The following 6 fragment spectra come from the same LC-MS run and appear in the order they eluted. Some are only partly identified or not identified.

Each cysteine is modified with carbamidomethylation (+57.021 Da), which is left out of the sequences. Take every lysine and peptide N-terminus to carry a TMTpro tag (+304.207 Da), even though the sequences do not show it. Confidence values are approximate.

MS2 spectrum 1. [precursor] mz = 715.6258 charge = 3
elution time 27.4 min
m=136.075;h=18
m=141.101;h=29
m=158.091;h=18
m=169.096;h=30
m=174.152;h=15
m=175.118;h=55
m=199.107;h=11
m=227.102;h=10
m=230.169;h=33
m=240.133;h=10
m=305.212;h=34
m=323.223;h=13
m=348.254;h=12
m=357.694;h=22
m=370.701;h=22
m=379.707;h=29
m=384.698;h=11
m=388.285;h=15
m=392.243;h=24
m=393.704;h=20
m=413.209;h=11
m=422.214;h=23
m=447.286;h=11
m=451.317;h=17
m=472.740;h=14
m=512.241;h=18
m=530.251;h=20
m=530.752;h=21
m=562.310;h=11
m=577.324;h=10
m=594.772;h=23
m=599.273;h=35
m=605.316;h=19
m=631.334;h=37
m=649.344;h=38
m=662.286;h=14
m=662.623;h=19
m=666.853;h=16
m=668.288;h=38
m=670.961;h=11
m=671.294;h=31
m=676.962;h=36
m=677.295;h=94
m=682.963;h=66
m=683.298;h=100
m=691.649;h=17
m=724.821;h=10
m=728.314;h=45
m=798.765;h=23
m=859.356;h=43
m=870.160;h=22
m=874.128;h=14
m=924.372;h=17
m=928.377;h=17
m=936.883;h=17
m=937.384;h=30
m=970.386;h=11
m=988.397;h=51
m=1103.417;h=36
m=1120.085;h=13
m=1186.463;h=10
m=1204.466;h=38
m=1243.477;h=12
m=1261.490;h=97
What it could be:
* STS[Phospho]SHGTDEMESSSYR (weak, 45%)
* ST[Phospho]SSHGTDEMESSSYR (very weak, 25%)
* STSS[Phospho]HGTDEMESSSYR (very weak, 15%)
* S[Phospho]TSSHGTDEMESSSYR (very weak, 10%)
The fragments leave the site open.
Marked peaks under the best match:
imm(Y)	136.075
y1-NH3	158.091
y1	175.118
intact tag	305.212
b1	392.243
b5-H3PO4²⁺	393.704
b6-H3PO4²⁺	422.214
b7-H3PO4²⁺	472.740
y4	512.241
b8-H3PO4²⁺	530.251
b8-H3PO4²⁺ 13C	530.752
b3-H3PO4	562.310
b9-H3PO4²⁺	594.772
y5	599.273
b4-H3PO4	649.344
precursor-H3PO4³⁺	682.963
precursor-H3PO4³⁺ 13C	683.298
y6	728.314
y7	859.356
b15-H3PO4²⁺	936.883
b15-H3PO4²⁺ 13C	937.384
y8-H2O	970.386
y8	988.397
y9	1103.417
y10-H2O	1186.463
y10	1204.466
y11-H2O	1243.477
y11	1261.490

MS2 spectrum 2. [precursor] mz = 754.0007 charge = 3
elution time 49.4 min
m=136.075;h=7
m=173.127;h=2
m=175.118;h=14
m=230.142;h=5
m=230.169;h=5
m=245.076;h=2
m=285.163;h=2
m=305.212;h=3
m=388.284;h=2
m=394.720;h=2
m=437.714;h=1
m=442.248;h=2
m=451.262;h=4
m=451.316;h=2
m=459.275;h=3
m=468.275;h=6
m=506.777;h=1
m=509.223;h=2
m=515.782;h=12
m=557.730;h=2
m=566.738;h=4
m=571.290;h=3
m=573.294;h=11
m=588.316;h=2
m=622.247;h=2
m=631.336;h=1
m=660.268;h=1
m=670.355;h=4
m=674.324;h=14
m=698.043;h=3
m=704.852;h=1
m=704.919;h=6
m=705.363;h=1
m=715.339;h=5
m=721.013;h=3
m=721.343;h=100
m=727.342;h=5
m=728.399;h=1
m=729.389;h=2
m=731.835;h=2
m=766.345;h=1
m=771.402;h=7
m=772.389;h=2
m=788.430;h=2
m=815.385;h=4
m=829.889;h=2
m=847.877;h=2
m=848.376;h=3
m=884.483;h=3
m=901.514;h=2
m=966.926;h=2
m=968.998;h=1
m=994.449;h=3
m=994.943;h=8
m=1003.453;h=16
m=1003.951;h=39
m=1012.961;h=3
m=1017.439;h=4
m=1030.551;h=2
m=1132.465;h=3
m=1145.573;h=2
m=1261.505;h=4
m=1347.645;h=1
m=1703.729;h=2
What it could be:
* YYS[Phospho]DSDDELTVEQRR (very strong, 99%)
Marked peaks:
imm(Y)	136.075
y1	175.118
y3²⁺	230.142
internal DE	245.076
internal QR	285.163
intact tag	305.212
y6²⁺	394.720
y3-NH3	442.248
y7²⁺	451.262
y3	459.275
b1	468.275
y8-H2O²⁺	506.777
y8²⁺	515.782
y4-NH3	571.290
y9²⁺	573.294
y4	588.316
b2	631.336
y5-NH3	670.355
y11²⁺	674.324
precursor-H3PO4³⁺	721.343
y12²⁺	731.835
y13-H3PO4²⁺	766.345
y6-NH3	771.402
y6	788.430
b4-H3PO4	815.385
y14-H3PO4²⁺	847.877
y14-H3PO4²⁺ 13C	848.376
y7-NH3	884.483
y7	901.514
b14-H3PO4²⁺	994.449
b14-H3PO4²⁺ 13C	994.943
b6-H3PO4	1017.439
y8	1030.551
b7-H3PO4	1132.465
y9	1145.573
b8-H3PO4	1261.505
y11	1347.645

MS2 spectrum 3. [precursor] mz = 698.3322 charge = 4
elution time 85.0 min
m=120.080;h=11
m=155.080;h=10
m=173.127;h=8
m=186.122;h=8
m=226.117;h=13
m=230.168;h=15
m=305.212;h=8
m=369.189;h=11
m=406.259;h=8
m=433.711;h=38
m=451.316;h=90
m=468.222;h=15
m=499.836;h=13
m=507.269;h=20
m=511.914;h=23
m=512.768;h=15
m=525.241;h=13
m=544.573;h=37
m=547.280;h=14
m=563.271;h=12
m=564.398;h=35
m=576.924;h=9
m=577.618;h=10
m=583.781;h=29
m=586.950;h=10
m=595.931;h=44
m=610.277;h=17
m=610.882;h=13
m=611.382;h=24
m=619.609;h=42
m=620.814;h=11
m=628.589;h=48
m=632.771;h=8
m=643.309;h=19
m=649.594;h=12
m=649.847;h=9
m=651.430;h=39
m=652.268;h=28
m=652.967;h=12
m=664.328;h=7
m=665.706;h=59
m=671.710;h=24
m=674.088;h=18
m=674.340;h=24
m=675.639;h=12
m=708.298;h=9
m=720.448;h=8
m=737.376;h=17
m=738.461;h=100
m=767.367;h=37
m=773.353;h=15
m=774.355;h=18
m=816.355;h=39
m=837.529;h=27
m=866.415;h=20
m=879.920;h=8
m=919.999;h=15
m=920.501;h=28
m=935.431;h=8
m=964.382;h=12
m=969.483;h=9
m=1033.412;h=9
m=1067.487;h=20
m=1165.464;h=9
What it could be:
* QM[Oxidation]TRPRCGVTDTNSYAAWAER (weak, 60%)
* none of these (weak, 40%)
Marked peaks:
y7²⁺	433.711
y8-H2O²⁺	468.222
y9-H2O²⁺	525.241
b2-NH3	563.271
y16³⁺	619.609
b3-NH3	664.328
y7	866.415
y8-H2O	935.431
y9	1067.487

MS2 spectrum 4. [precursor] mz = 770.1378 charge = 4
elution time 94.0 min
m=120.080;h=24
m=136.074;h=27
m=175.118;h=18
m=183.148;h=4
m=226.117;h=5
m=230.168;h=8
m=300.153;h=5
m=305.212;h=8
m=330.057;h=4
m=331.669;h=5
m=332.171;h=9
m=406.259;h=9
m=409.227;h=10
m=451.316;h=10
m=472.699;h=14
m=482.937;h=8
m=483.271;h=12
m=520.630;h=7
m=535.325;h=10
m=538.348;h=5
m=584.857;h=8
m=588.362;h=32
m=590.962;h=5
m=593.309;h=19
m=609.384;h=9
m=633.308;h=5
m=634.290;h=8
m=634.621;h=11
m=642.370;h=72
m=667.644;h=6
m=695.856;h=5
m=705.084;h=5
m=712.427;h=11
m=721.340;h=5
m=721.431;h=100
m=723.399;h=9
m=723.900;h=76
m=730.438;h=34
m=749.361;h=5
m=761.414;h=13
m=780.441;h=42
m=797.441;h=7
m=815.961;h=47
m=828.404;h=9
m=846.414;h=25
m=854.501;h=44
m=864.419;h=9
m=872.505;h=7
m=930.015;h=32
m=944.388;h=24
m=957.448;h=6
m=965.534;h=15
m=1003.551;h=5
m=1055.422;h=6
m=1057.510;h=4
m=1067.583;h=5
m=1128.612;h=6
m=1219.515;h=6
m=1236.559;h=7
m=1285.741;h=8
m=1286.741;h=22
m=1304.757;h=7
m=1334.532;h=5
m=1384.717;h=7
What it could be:
* KSTGSVDYLALDFQPSS[Phospho]PSPHR (strong, 95%)
Marked peaks:
imm(F)	120.080
imm(Y)	136.074
y1	175.118
internal QP	226.117
internal ALD	300.153
intact tag	305.212
y6-H3PO4²⁺	331.669
y3	409.227
y8²⁺	472.699
b5²⁺	535.325
b6²⁺	584.857
y5	593.309
b7²⁺	642.370
b8²⁺	723.900
y7-H3PO4	749.361
b9²⁺	780.441
b10²⁺	815.961
y8-H3PO4	846.414
b11²⁺	872.505
b12²⁺	930.015
y8	944.388
b13²⁺	1003.551
y9-NH3	1055.422
b14²⁺	1067.583
y10	1219.515
y11-H3PO4	1236.559
y11	1334.532

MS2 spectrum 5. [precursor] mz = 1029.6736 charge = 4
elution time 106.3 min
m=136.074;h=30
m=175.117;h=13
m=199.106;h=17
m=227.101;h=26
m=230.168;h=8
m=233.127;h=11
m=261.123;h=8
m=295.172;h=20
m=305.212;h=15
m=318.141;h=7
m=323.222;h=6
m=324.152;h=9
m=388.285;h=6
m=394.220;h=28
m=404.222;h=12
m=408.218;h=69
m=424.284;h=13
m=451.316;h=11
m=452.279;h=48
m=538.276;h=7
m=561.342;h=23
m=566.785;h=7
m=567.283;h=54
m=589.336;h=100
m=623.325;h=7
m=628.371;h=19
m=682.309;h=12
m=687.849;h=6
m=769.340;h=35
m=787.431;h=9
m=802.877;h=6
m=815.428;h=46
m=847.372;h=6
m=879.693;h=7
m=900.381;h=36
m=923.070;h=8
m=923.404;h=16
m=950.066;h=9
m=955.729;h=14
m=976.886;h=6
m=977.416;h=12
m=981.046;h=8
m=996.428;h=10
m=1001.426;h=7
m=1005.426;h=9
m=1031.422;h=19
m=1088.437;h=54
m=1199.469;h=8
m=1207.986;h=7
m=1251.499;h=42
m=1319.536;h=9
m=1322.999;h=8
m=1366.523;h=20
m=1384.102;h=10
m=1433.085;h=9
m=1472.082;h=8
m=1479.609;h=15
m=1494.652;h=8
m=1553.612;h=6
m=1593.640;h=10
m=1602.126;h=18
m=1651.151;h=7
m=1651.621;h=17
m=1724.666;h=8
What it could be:
* FHPEPYGLEDDQRS[Phospho]MGYDDLDYGMMSDYGTAR (very strong, 98%)
Marked peaks:
imm(Y)	136.074
y1	175.117
internal PE-CO	199.106
internal PE	227.101
internal PY-CO	233.127
internal PY	261.123
b2²⁺	295.172
intact tag	305.212
internal PYG	318.141
internal PEP	324.152
y4	404.222
b4²⁺	408.218
a1	424.284
b1	452.279
b6²⁺	538.276
a2	561.342
b7²⁺	566.785
y5	567.283
b2	589.336
b8²⁺	623.325
y6	682.309
b9²⁺	687.849
y7	769.340
a4	787.431
b11²⁺	802.877
b4	815.428
b19³⁺	879.693
y8	900.381
b21³⁺	955.729
y9	1031.422
y10	1088.437
y11	1251.499
y12	1366.523
b21-H3PO4²⁺	1384.102
b21²⁺	1433.085
y26-H3PO4²⁺	1472.082
y13	1479.609
y27-H3PO4²⁺	1553.612
y28-H3PO4²⁺	1602.126

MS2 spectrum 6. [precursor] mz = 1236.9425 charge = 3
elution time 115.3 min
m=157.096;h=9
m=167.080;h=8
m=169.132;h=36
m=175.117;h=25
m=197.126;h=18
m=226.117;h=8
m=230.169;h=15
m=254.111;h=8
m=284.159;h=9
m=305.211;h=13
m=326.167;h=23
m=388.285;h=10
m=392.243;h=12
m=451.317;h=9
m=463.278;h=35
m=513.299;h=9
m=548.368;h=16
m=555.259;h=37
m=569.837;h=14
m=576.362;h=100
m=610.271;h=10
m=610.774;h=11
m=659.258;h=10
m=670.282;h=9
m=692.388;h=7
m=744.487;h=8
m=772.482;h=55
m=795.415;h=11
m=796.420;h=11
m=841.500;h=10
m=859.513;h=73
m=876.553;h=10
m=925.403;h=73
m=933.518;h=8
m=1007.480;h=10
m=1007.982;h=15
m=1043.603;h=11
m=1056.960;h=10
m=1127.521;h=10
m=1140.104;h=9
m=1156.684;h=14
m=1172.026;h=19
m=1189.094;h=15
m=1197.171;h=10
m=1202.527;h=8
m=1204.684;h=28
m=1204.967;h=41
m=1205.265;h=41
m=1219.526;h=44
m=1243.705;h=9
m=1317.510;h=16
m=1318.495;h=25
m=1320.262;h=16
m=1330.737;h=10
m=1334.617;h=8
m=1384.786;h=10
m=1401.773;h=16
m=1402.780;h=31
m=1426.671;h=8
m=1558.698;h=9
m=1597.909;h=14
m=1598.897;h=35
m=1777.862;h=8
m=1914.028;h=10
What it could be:
* SALPVSPSISSAPVPVEIENLPQS[Phospho]PGTDQHDR (very strong, 99%)
Marked peaks:
internal PV-CO	169.132
y1	175.117
internal PV	197.126
internal PQ	226.117
internal PVS	284.159
intact tag	305.211
internal PVE	326.167
b1	392.243
b2	463.278
a3	548.368
y4	555.259
b3	576.362
y11-H3PO4²⁺	610.271
y11-H3PO4²⁺ 13C	610.774
y11²⁺	659.258
y5	670.282
a5	744.487
b5	772.482
b6-H2O	841.500
b6	859.513
y8	925.403
y18-H3PO4²⁺	1007.480
y18-H3PO4²⁺ 13C	1007.982
b8	1043.603
b9	1156.684
y11-H3PO4	1219.526
b10	1243.705
y11	1317.510
b11	1330.737
b12	1401.773
b14	1597.909

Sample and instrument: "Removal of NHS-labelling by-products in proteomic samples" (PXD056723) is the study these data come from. Organisms in this study: Homo sapiens and Bos taurus. The study develops a post-labelling treatment to reverse over-labelling of serine, threonine and tyrosine residues by NHS-ester isobaric (TMT) reagents, aiming to improve identification and quantitation. A BSA/casein digest was treated with methanol, ammonium hydroxide, hydroxylamine or methylamine, and TMTpro-labelled Expi293 human cell peptides were quenched with Tris, hydroxylamine or methylamine, then pooled and phospho-enriched to test compatibility with phosphopeptides. The digestion used trypsin. Instrument: Orbitrap Ascend; fragmentation: HCD.